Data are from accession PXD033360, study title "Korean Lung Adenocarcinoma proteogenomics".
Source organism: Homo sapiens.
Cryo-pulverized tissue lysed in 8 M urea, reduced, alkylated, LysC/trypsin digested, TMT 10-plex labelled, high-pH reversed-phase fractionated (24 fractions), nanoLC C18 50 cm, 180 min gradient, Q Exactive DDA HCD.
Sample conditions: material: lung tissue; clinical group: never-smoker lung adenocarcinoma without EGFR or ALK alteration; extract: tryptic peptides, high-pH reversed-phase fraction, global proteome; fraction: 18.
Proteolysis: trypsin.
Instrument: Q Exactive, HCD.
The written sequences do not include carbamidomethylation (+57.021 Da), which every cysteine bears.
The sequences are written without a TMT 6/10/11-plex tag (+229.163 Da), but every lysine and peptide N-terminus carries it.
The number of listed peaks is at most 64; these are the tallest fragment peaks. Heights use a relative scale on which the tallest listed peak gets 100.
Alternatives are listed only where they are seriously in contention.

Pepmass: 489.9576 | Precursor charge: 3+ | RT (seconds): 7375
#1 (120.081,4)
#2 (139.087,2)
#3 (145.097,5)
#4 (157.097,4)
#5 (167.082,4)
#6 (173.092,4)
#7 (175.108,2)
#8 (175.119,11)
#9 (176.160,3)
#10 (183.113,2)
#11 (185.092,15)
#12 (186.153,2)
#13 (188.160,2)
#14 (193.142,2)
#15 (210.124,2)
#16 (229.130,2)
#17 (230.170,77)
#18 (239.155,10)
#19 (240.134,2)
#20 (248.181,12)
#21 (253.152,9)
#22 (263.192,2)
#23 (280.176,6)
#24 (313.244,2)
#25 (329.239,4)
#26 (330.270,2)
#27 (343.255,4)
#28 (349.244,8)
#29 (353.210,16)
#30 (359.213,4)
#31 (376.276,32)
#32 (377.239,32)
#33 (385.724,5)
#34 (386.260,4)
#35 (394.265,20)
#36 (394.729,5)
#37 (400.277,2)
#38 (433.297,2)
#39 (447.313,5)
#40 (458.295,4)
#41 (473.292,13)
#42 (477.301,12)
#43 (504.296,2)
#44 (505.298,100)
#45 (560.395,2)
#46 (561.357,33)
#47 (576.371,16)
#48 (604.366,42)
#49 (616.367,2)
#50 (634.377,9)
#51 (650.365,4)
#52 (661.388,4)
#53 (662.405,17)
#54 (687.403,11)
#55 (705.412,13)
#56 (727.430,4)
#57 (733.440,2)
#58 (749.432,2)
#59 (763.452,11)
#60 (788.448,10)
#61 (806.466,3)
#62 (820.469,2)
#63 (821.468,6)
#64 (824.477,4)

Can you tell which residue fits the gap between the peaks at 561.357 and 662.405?
The observed gap, 101.048, agrees with the residue mass of threonine (T), 101.048.

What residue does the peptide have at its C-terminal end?
Lysine, K.

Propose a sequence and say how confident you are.
FQVTTTANK
Confidence: confident, 99%
Next best: none close

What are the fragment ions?
b2	505.298
cleaved tag	230.170
b3	604.366
y3	561.357
b1	377.239
y1	376.276
y4	662.405
a3	576.371
b4	705.412
y2-NH3	473.292
a2	477.301
y5	763.452
b4-H2O	687.403
b5-H2O	788.448
a1	349.244
int. TA-CO	145.097
immonium F	120.081
int. TA	173.092
b5	806.466